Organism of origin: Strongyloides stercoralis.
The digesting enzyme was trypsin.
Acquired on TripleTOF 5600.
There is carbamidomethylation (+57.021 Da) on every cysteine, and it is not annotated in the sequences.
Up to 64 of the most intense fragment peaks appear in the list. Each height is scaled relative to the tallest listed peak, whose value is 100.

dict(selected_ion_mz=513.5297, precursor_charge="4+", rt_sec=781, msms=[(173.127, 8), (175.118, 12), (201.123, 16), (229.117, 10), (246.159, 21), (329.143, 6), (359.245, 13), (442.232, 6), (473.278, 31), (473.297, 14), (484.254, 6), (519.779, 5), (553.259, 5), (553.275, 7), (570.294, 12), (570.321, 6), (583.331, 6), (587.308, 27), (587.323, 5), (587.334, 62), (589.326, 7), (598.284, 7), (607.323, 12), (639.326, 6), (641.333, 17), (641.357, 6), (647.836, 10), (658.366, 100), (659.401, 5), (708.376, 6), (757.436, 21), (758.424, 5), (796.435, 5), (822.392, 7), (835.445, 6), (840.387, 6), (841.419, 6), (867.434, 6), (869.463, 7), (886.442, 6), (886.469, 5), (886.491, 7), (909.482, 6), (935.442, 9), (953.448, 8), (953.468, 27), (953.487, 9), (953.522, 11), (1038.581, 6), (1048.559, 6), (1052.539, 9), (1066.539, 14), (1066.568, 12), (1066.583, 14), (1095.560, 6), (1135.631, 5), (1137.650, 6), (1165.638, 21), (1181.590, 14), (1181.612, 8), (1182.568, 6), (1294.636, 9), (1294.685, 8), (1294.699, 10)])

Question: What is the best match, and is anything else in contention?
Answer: ISGTTPSHTALVEVANNLAR
Match confidence: almost certain

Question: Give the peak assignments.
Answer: a2 at 173.127 | y1 at 175.118 | b2 at 201.123 | internal VE at 229.117 | y2 at 246.159 | y3 at 359.245 | b5-H2O at 442.232 | y4 at 473.278 | y5-NH3 at 570.294 | y5 at 587.323 | internal PSHTAL at 607.323 | y6-NH3 at 641.333 | b13 2+ at 647.836 | y6 at 658.366 | y7 at 757.436 | y15 2+ at 796.435 | y8-NH3 at 869.463 | y8 at 886.469 | b10-H2O at 935.442 | b10 at 953.468 | b11-H2O at 1048.559 | b11 at 1066.539 | b12 at 1165.638 | b13 at 1294.685

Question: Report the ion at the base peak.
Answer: m/z 658.366 is assigned as y6, that is, the last 6 residues (ANNLAR), charge 1+.

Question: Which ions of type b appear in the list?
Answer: b2, b10, b11, b12 and b13.

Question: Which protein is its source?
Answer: Fructose-bisphosphate aldolase (A0A0K0DWR6), residues 154 to 173.

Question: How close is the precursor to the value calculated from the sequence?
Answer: The calculated m/z equals 513.5275; accordingly, the error equals +4.4 ppm.